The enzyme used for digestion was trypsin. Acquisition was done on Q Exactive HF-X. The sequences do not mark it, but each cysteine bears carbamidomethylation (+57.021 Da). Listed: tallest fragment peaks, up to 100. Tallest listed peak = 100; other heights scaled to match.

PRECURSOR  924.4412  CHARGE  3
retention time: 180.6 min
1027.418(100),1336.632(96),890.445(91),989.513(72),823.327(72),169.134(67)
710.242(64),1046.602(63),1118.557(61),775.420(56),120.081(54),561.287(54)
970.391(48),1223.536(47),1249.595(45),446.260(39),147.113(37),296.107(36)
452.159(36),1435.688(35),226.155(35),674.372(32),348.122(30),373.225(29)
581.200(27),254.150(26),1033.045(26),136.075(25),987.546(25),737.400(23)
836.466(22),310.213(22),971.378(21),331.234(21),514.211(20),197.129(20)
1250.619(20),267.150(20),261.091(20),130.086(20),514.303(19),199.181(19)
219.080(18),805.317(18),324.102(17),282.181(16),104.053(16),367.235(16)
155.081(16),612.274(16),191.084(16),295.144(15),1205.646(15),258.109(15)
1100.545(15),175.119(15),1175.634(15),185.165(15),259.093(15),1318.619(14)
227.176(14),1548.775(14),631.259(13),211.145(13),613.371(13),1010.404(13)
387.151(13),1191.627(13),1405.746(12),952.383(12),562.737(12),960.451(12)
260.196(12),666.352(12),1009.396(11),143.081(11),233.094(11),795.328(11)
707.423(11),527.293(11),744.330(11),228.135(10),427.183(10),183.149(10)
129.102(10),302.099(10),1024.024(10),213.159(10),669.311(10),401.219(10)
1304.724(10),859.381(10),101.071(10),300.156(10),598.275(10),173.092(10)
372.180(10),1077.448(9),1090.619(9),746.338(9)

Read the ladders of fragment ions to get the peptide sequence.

The precursor at m/z 924.4412 with charge 3+ has a neutral mass of 2770.302 Da.

Reading from the C-terminal end, the y series starts at water plus a proton (19.018):
y1 147.113: +128.095 = K
y2 260.196: +113.083 = L/I
y3 331.234: +71.038 = A
y4 446.260: +115.026 = D
y5 561.287: +115.027 = D
y6 674.372: +113.085 = L/I
y7 775.420: +101.048 = T
y8 890.445: +115.025 = D
y9 989.513: +99.068 = V
y10 1118.557: +129.044 = E
y11 1249.595: +131.038 = M
y ion 1548.775: +299.180 = a mass that would fit L/I + W
Whole peptide (MH+) minus the last y ion: 1222.53 = a gap of unknown composition

From a start of one proton (1.007), the b ions read from the N-terminal end:
b2 324.102: +323.095 = a mass that would fit C(+57.02) + Y
b3 452.159: +128.057 = Q
b4 581.200: +129.041 = E
b5 710.242: +129.042 = E
b6 823.327: +113.085 = L/I
b7 970.391: +147.064 = F
b8 1027.418: +57.027 = G
b10 1223.536: +196.118 = a mass that would fit P + V
b11 1336.632: +113.096 = L/I
b12 1435.688: +99.056 = V

b 1435.688 plus y 1249.595 differs from the neutral mass plus two protons by 87.03 = S

The steps fix [gap 323.095]QEELFG[gap 196.118]LVSMEVDTLDDALK, where a mass stands for residues that they leave open. L = Leu or Ile.

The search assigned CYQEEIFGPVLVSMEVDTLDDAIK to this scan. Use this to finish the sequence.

C[Carbamidomethyl]Y accounts for the 323.095 gap (calc. 323.094).
PV accounts for the 196.118 gap (calc. 196.121).
Its calculated mass is 2770.308 Da, and the precursor gives 2770.302.

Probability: 99%
Fragment matches: {"y1": 147.113, "y2": 260.196, "y3": 331.234, "y4": 446.260, "y5": 561.287, "y6": 674.372, "y7": 775.420, "y8": 890.445, "y9": 989.513, "y10": 1118.557, "y11": 1249.595, "y14": 1548.775, "b2": 324.102, "b3": 452.159, "b4": 581.200, "b5": 710.242, "b6": 823.327, "b7": 970.391, "b8": 1027.418, "b10": 1223.536, "b11": 1336.632, "b12": 1435.688, "y1-H2O": 129.102, "y1-NH3": 130.086, "y10-H2O": 1100.545, "b6-H2O": 805.317, "b7-H2O": 952.383, "b8-H2O": 1009.396, "b11-H2O": 1318.619, "a2": 296.107, "a6": 795.328, "internal GP": 155.081, "internal PV-CO": 169.134, "internal VL-CO": 185.165, "internal SM-CO": 191.084, "internal PV": 197.129, "internal VL": 213.159, "internal SM": 219.080, "internal ME-CO": 233.094, "internal GPV": 254.150, "internal QE": 258.109, "internal EE": 259.093, "internal ME": 261.091, "internal DAI": 300.156, "internal DDA": 302.099, "internal PVL": 310.213, "internal SME": 348.122, "internal GPVL": 367.235, "internal QEE": 387.151, "internal FGPV": 401.219, "immonium Q": 101.071, "immonium M": 104.053, "immonium F": 120.081, "immonium Y": 136.075, "b8-H2O M+1": 1010.404}